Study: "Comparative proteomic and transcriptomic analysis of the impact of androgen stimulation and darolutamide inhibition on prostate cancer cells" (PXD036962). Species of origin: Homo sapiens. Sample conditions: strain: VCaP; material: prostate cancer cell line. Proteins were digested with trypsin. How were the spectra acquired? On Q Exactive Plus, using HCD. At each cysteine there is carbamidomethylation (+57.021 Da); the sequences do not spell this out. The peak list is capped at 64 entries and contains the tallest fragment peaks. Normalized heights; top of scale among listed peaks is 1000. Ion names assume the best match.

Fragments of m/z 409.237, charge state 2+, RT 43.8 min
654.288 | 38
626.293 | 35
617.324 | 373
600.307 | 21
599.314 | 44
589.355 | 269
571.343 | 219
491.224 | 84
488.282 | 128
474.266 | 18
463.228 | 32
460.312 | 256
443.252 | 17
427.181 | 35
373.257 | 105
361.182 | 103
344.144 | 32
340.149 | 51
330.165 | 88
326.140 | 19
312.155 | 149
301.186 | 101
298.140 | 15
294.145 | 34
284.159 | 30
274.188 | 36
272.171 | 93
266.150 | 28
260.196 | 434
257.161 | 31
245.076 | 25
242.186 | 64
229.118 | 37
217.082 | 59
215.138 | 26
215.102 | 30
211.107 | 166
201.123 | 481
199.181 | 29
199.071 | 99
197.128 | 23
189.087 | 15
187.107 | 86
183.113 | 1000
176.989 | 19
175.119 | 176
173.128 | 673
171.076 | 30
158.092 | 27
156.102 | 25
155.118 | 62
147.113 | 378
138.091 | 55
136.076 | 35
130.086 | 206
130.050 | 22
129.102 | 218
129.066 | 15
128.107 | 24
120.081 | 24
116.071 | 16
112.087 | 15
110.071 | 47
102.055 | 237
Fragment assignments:
102.055  a1
129.102  y1-18
130.086  y1-17
147.113  y1
201.123  a2
211.107  b2-18
229.118  b2
242.186  y2-18
260.196  y2
330.165  a3
340.149  b3-18
427.181  b4-18
443.252  int(ESLI)
460.312  y4
571.343  y5-18
589.355  y5
Top candidate: EVESLIK, moderate; EVESILK, very low
Neutral mass: 816.459 Da